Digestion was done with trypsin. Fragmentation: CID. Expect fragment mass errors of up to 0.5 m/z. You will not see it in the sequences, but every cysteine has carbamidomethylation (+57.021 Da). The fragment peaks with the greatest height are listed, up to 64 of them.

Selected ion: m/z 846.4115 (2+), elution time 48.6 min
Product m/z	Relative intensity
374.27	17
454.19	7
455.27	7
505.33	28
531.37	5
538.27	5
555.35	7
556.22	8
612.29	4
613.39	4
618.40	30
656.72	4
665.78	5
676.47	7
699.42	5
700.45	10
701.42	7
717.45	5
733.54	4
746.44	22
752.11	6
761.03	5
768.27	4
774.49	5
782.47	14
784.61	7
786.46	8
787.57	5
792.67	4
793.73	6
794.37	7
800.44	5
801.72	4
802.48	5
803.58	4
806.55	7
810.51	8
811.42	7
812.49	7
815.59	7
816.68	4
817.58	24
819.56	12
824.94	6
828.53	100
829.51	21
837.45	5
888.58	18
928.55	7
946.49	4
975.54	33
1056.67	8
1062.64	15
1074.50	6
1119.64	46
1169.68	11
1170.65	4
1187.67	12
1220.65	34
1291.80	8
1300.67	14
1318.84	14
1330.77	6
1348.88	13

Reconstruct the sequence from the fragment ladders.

A neutral mass of 1690.808 Da follows from the precursor at m/z 846.4115 with charge 2+.

Series: y; read from: C-terminus; start: water plus a proton (19.018):
y? 374.27: +355.25 = an unresolved gap
y? 505.33: +131.06 = M
y? 618.40: +113.07 = L/I
y? 746.44: +128.04 = K/Q
y? 817.58: +71.14 = A
y? 888.58: +71.00 = A
y? 975.54: +86.96 = S
y? 1062.64: +87.10 = S
y? 1119.64: +57.00 = G
y? 1220.65: +101.01 = T
y? 1291.80: +71.15 = A
y? 1348.88: +57.08 = G
Subtracting the last y ion from MH+: 342.94 = an unresolved gap

Reading the b ions from the N-terminus, with a proton (1.007) as the start:
b? 717.45: +716.44 = an unresolved gap
b? 946.49: +229.04 = a gap, perhaps D + N, or K/Q + T
b? 1074.50: +128.01 = K/Q
b? 1187.67: +113.17 = L/I
b? 1318.84: +131.17 = M
Beyond the last b ion, up to the whole peptide (MH+, less water): 354.97 = an unresolved gap

These steps get as far as <gap 342.94>GATGSSAA(K/Q)LM<gap 355.25>, leaving the gaps open. Mass does not tell L from I, so L stands for either.

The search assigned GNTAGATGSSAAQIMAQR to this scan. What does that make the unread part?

GNTA accounts for the 342.94 gap (calc. 343.149).
AQR accounts for the 355.25 gap (calc. 355.197).
Its calculated mass is 1690.806 Da, and the precursor gives 1690.808.

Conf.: 99%
Peak identities:
* 374.27 = y3
* 455.27 = b6-17
* 505.33 = y4
* 555.35 = b7-18
* 556.22 = b7-17
* 612.29 = b8-18
* 618.40 = y5
* 699.42 = b9-18
* 700.45 = b9-17
* 717.45 = b9
* 746.44 = y6
* 761.03 = y16^2+
* 786.46 = b10-18
* 787.57 = b10-18 13C
* 800.44 = y7-17
* 817.58 = y7
* 837.45 = precursor-18^2+
* 888.58 = y8
* 928.55 = b12-18
* 946.49 = b12
* 975.54 = y9
* 1056.67 = b13-18
* 1062.64 = y10
* 1074.50 = b13
* 1119.64 = y11
* 1169.68 = b14-18
* 1187.67 = b14
* 1220.65 = y12
* 1291.80 = y13
* 1300.67 = b15-18
* 1318.84 = b15
* 1330.77 = y14-18
* 1348.88 = y14